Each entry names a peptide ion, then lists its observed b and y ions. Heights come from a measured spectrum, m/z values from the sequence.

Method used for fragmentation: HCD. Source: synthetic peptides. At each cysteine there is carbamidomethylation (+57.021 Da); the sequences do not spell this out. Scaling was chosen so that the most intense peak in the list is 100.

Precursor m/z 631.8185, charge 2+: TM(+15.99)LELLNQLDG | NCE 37
{191.066, 33} = y2 | {249.090, 64} = b2 | {304.150, 6} = y3 | {362.174, 47} = b3 |
{491.217, 74} = b4 | {604.301, 100} = b5 | {717.385, 40} = b6 | {831.428, 6} = b7 |
{959.487, 6} = b8

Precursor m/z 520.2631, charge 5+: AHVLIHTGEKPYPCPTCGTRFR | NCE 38
{175.119, 17} = y1 | {209.103, 70} = b2 | {308.172, 36} = b3 | {322.187, 5} = y2 |
{336.203, 4} = b6++ | {395.224, 3} = b11+++ | {398.698, 3} = y6++ | {417.862, 4} = y10+++ |
{421.256, 22} = b4 | {449.222, 9} = y7++ | {479.759, 4} = b9++ | {497.748, 89} = y8++ |
{534.340, 10} = b5 | {547.266, 4} = y13+++ | {577.763, 36} = y9++ | {626.290, 100} = y10++ |
{642.970, 3} = y16+++ | {707.821, 11} = y11++ | {756.348, 25} = y12++ | {820.395, 4} = y13++ |
{958.510, 3} = b9 | {963.951, 4} = y16++ | {994.489, 8} = y8

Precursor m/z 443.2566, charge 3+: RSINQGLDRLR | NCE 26
{175.119, 42} = y1 | {222.656, 100} = y3++ | {236.137, 5} = b4++ | {280.169, 3} = y4++ |
{288.203, 7} = y2 | {300.167, 13} = b5++ | {328.677, 11} = b6++ | {357.224, 13} = b3 |
{365.222, 7} = y6++ | {429.251, 31} = y7++ | {471.267, 33} = b4 | {486.273, 8} = y8++ |
{520.783, 47} = b9++ | {542.815, 11} = y9++ | {559.331, 7} = y4 | {577.325, 49} = b10++ |
{586.331, 74} = y10++ | {599.326, 6} = b5 | {656.347, 26} = b6 | {729.437, 4} = y6 |
{884.458, 45} = b8

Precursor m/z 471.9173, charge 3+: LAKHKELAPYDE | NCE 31
{148.060, 100} = y1 | {185.128, 8} = b2 | {263.087, 51} = y2 | {313.223, 2} = b3 |
{354.214, 3} = b6++ | {410.756, 4} = b7++ | {426.151, 1} = y3 | {446.274, 47} = b8++ |
{450.282, 3} = b4 | {494.801, 54} = b9++ | {523.203, 3} = y4 | {576.332, 34} = b10++ |
{578.377, 1} = b5 | {633.846, 33} = b11++ | {650.830, 1} = y11++ | {820.504, 4} = b7 |
{891.541, 19} = b8 | {988.594, 1} = b9

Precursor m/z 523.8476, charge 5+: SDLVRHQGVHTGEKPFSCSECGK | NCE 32
{147.113, 39} = y1 | {203.066, 76} = b2 | {204.134, 59} = y2 | {316.150, 16} = b3 |
{354.693, 9} = b6++ | {364.165, 100} = y3 | {370.639, 19} = y6++ | {447.233, 31} = b8++ |
{472.904, 14} = b13+++ | {493.208, 31} = y4 | {496.767, 16} = b9++ | {536.215, 46} = y9++ |
{541.901, 19} = y14+++ | {565.297, 36} = b10++ | {580.240, 84} = y5 | {596.976, 14} = b16+++ |
{682.304, 17} = y18+++ | {693.295, 33} = y12++ | {740.270, 54} = y6 | {743.819, 51} = y13++ |
{812.348, 26} = y14++ | {827.302, 70} = y7 | {992.527, 20} = b9 | {1071.423, 62} = y9

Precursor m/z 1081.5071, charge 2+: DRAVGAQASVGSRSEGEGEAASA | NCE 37
{177.087, 15} = y2 | {272.135, 23} = b2 | {343.172, 11} = b3 | {442.241, 10} = b4 |
{499.262, 6} = b5 | {570.299, 10} = b6 | {628.329, 14} = b13++ | {698.358, 21} = b7 |
{736.366, 30} = b15++ | {769.395, 14} = b8 | {829.398, 29} = b17++ | {856.427, 17} = b9 |
{922.430, 23} = b19++ | {955.496, 26} = b10 | {957.949, 9} = b20++ | {1012.517, 10} = b11 |
{1023.994, 100} = y22++ | {1036.983, 9} = b22++ | {1393.619, 6} = y15

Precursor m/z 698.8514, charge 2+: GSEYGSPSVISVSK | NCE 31
{145.061, 14} = b2 | {147.113, 25} = y1 | {234.145, 33} = y2 | {274.103, 36} = b3 |
{333.213, 5} = y3 | {408.745, 12} = y8++ | {420.245, 35} = y4 | {437.167, 5} = b4 |
{452.261, 5} = y9++ | {533.329, 18} = y5 | {581.220, 7} = b6 | {719.430, 7} = y7 |
{816.483, 100} = y8 | {903.515, 27} = y9 | {960.536, 93} = y10 | {1123.599, 40} = y11

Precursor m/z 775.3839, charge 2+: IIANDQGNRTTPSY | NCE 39
{182.081, 19} = y1 | {227.175, 100} = b2 | {269.113, 57} = y2 | {298.213, 12} = b3 |
{366.166, 88} = y3 | {412.255, 1} = b4 | {467.214, 8} = y4 | {527.282, 3} = b5 |
{724.362, 9} = y6 | {838.405, 8} = y7 | {895.427, 46} = y8 | {982.506, 7} = b9 |
{1023.485, 59} = y9 | {1083.554, 4} = b10 | {1138.512, 24} = y10 | {1184.602, 5} = b11 |
{1252.555, 26} = y11 | {1323.592, 71} = y12 | {1436.676, 5} = y13

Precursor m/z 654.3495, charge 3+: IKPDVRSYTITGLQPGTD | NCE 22
{134.045, 4} = y1 | {235.092, 5} = y2 | {242.186, 4} = b2 | {292.114, 1} = y3 |
{389.167, 100} = y4 | {454.266, 1} = b4 | {480.269, 2} = b8++ | {517.225, 2} = y5 |
{530.793, 3} = b9++ | {587.335, 6} = b10++ | {637.859, 5} = b11++ | {666.370, 12} = b12++ |
{722.912, 14} = b13++ | {786.941, 96} = b14++ | {788.378, 1} = y8 | {835.467, 2} = b15++ |
{863.978, 5} = b16++ | {914.502, 1} = b17++ | {1060.579, 1} = b9 | {1173.663, 1} = b10 |
{1331.732, 2} = b12 | {1444.816, 1} = b13

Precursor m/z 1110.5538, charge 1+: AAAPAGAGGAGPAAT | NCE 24
{214.119, 1} = b3 | {311.171, 1} = b4 | {359.193, 6} = y4 | {382.208, 1} = b5 |
{416.214, 8} = y5 | {439.230, 4} = b6 | {487.251, 5} = y6 | {510.267, 12} = b7 |
{544.273, 16} = y7 | {567.289, 8} = b8 | {601.294, 37} = y8 | {624.310, 23} = b9 |
{672.331, 10} = y9 | {695.347, 80} = b10 | {729.353, 23} = y10 | {752.369, 53} = b11 |
{800.390, 2} = y11 | {849.421, 7} = b12 | {897.442, 100} = y12 | {920.458, 28} = b13 |
{968.480, 29} = y13 | {991.496, 64} = b14 | {1039.517, 1} = y14

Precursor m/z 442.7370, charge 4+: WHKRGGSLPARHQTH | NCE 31
{156.077, 95} = y1 | {257.124, 12} = y2 | {261.625, 1} = y4++ | {282.816, 2} = y7+++ |
{304.674, 2} = b4++ | {308.172, 1} = b8+++ | {324.146, 25} = b2 | {333.185, 1} = b5++ |
{339.675, 1} = y5++ | {361.696, 1} = b6++ | {385.183, 2} = y3 | {405.212, 1} = b7++ |
{416.235, 5} = b11+++ | {423.720, 18} = y7++ | {439.569, 8} = y12+++ | {461.754, 6} = b8++ |
{461.922, 6} = b12+++ | {480.262, 4} = y8++ | {482.268, 72} = y13+++ | {504.608, 10} = b13+++ |
{510.280, 1} = b9++ | {523.778, 1} = y9++ | {527.954, 100} = y14+++ | {538.290, 8} = b14+++ |
{545.799, 1} = b10++ | {580.800, 2} = y11++ | {608.342, 1} = b4 | {623.849, 3} = b11++ |
{658.850, 1} = y12++ | {692.379, 5} = b12++ | {722.898, 2} = y13++ | {749.380, 1} = y6 |
{756.408, 1} = b13++ | {846.433, 3} = y7 | {922.501, 1} = b8

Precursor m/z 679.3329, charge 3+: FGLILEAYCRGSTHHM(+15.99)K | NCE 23
{147.113, 1} = y1 | {205.097, 8} = b2 | {318.181, 29} = b3 | {431.265, 13} = b4 |
{485.238, 2} = y8++ | {544.349, 3} = b5 | {646.785, 9} = y10++ | {682.303, 22} = y11++ |
{746.825, 42} = y12++ | {803.367, 100} = y13++ | {859.909, 48} = y14++ | {916.451, 9} = y15++ |
{944.961, 18} = y16++

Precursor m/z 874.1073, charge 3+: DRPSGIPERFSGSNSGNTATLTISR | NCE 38
{175.119, 86} = y1 | {262.151, 25} = y2 | {272.135, 66} = b2 | {476.283, 23} = y4 |
{513.242, 21} = b5 | {589.367, 36} = y5 | {626.326, 62} = b6 | {690.414, 27} = y6 |
{761.452, 25} = y7 | {852.421, 19} = b8 | {884.950, 18} = y17++ | {930.435, 18} = b18++ |
{997.998, 39} = y19++ | {1033.564, 29} = y10 | {1120.596, 23} = y11 | {1175.093, 100} = y23++ |
{1234.639, 14} = y12 | {1465.724, 18} = y15